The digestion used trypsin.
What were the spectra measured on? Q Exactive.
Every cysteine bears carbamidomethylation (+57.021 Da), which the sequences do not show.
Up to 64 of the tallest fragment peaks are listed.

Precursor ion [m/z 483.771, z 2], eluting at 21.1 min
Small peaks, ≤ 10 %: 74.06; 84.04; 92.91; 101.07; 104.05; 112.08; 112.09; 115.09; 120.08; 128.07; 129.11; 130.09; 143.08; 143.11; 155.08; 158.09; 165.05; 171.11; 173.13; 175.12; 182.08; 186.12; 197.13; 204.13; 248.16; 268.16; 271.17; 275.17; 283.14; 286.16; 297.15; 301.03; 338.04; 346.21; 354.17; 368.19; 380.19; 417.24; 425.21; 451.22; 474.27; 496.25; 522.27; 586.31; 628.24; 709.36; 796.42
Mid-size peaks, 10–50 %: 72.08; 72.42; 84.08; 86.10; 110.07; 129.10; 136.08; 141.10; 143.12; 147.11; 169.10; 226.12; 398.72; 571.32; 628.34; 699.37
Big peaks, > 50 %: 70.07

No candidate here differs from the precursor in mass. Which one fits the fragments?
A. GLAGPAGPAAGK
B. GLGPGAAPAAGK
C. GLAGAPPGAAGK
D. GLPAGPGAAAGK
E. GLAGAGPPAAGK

Answer: D
Matched b and y ions by option: 9 for A, 7 for B, 7 for C, 12 for D and 7 for E.

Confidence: very high
Fragment ions:
| m/z | ion |
|---|---|
| 70.07 | Imm-P |
| 84.08 | Imm-K-NH3 |
| 86.10 | Imm-L/I |
| 115.09 | int. AA-CO |
| 129.10 | y1-H2O |
| 130.09 | y1-NH3 |
| 141.10 | int. PA-CO |
| 143.08 | int. AA |
| 143.12 | a2 |
| 147.11 | y1 |
| 155.08 | int. GP |
| 169.10 | int. PA |
| 171.11 | b2 |
| 186.12 | y2-H2O |
| 204.13 | y2 |
| 226.12 | int. PAG |
| 268.16 | b3 |
| 275.17 | y3 |
| 283.14 | int. AGPG |
| 286.16 | y7++ |
| 297.15 | int. PGAA |
| 368.19 | int. PGAAA |
| 380.19 | int. PAGPG |
| 398.72 | y10++ |
| 425.21 | int. PGAAAG |
| 474.27 | y6 |
| 571.32 | y7 |
| 628.34 | y8 |
| 699.37 | y9 |
| 796.42 | y10 |